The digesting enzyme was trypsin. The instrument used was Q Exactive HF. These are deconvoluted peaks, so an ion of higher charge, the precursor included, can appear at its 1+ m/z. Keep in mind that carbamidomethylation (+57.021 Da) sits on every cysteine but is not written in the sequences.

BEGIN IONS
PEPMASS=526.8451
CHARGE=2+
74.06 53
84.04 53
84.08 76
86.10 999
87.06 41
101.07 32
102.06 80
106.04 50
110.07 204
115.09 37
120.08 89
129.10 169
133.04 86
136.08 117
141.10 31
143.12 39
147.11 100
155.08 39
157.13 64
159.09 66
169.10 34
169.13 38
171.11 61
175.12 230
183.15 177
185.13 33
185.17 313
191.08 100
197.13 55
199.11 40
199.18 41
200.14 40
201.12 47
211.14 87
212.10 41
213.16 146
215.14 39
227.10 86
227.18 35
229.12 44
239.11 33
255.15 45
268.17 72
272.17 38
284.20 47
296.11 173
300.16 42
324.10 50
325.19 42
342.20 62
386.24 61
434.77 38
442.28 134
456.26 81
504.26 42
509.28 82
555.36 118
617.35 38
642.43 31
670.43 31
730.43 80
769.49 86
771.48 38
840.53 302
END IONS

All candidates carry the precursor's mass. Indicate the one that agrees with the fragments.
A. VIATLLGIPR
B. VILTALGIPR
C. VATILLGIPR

VIATLLGIPR, option A. Count of matched b and y ions: 8 for A, 6 for B and 5 for C.

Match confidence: very high
Peaks accounted for: immonium T at 74.06, immonium L/I at 86.10, internal LG-CO at 143.12, internal IA-CO at 157.13, internal LG at 171.11, y1 at 175.12, internal IP-CO at 183.15, internal IA at 185.13, a2 at 185.17, internal TL-H2O at 197.13, internal LL-CO at 199.18, internal IP at 211.14, b2 at 213.16, internal TL at 215.14, internal LL at 227.18, y2-NH3 at 255.15, internal GIP at 268.17, y2 at 272.17, b3 at 284.20, y4 at 442.28, y5 at 555.36, y7 at 769.49, y8 at 840.53